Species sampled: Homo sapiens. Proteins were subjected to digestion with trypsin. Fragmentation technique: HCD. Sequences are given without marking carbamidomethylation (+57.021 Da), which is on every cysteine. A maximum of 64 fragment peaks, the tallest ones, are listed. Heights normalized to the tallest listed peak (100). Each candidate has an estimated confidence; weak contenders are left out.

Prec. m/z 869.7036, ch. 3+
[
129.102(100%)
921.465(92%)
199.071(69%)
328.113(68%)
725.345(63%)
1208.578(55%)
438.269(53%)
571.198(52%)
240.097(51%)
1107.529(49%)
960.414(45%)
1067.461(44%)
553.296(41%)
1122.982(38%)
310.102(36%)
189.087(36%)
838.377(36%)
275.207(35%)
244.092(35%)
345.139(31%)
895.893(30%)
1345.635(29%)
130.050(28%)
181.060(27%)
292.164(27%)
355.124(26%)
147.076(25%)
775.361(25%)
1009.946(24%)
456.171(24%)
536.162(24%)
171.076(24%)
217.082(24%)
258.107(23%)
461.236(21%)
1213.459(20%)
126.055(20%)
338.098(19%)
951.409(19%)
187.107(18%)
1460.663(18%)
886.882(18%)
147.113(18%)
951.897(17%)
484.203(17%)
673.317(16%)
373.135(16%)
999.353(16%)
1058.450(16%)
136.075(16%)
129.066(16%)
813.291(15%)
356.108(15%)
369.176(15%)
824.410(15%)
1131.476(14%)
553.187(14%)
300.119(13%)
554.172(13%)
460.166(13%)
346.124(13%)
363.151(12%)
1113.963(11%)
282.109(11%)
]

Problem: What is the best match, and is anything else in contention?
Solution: ESEQDVEDSQN(deam)HTGEPVGDDYKK
Match confidence: probable
Could also be: ESEQDVEDSQ(deam)NHTGEPVGDDYKK (outside chance)
These differ only in where the modification sits.

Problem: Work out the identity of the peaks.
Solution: 147.113 is y1, 275.207 is y2, 438.269 is y3, 553.296 is y4, 725.345 is y6, 824.410 is y7, 921.465 is y8, 461.236 is y8^2+, 1107.529 is y10, 1208.578 is y11, 1345.635 is y12, 673.317 is y12^2+, 1460.663 is y13, 838.377 is y15^2+, 895.893 is y16^2+, 960.414 is y17^2+, 1009.946 is y18^2+, 1067.461 is y19^2+, 217.082 is b2, 346.124 is b3, 129.102 is y1-H2O, 886.882 is y16-H2O^2+, 951.409 is y17-H2O^2+, 951.897 is y17-NH3^2+, 1058.450 is y19-H2O^2+, 1122.982 is y20-NH3^2+, 199.071 is b2-H2O, 328.113 is b3-H2O, 456.171 is b4-H2O, 571.198 is b5-H2O, 189.087 is a2, 240.097 is int EQ-H2O, 244.092 is int QD, 258.107 is int EQ, 292.164 is int YK, 345.139 is int SEQ, 355.124 is int EQD-H2O, 369.176 is int PVGD, 373.135 is int EQD, 460.166 is int SEQD, 484.203 is int PVGDD, 136.075 is immonium Y